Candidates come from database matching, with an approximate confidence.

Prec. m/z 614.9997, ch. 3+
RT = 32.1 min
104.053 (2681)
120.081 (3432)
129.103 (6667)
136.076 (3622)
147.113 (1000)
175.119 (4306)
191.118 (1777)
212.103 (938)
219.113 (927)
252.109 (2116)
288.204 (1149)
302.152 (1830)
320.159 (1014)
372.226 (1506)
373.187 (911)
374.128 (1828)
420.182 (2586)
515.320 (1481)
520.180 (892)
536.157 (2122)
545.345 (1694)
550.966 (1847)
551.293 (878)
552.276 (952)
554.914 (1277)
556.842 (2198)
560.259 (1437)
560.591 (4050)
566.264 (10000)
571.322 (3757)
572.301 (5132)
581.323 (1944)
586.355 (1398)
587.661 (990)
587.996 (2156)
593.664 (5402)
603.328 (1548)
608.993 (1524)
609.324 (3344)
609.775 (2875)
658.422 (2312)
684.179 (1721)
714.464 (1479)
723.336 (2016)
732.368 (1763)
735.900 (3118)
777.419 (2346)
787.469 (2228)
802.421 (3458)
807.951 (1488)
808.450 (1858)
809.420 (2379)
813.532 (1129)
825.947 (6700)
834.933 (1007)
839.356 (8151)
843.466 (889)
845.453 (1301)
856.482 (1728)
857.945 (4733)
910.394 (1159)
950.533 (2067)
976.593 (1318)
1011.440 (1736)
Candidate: KPM(ox)GADDRIIDIVLDR
Conf.: fairly high
Chemical formula: C78H135N23O26S; Calculated mass: 1841.9669 Da; Mass error: +5.6 ppm; Bonds covered: 6 of 15; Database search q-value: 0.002; Observed mass: 1841.977 Da; Stretches of unproven order: G4-D7, R8-L14
Explained peaks: 175.119 [y1]; 556.842 [y9++]; 735.900 [y13++]; 809.420 [y14++]; 857.945 [y15++]; 572.301 [y15+++]; 373.187 [b3]; 777.419 [b14++]; 834.933 [b15++]; 825.947 [y15-CH4SO++]; 552.276 [b6-CH4SO]; 593.664 [precursor-CH4SO+++]; 608.993 [precursor-H2O+++]; 609.324 [precursor-NH3+++]; 104.053 [imm. M]

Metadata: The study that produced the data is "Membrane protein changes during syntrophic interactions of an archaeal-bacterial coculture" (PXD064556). Species listed for the study: Nitratidesulfovibrio vulgaris str. Hildenborough and Methanococcus maripaludis S2. Conditions of this sample: treatment: monoculture; material: whole cells; medium: CCMA medium, anaerobic, 37 °C; time: stationary phase. Enzyme used for proteolysis: trypsin. Note that the data were acquired on Orbitrap Exploris 480 with HCD fragmentation.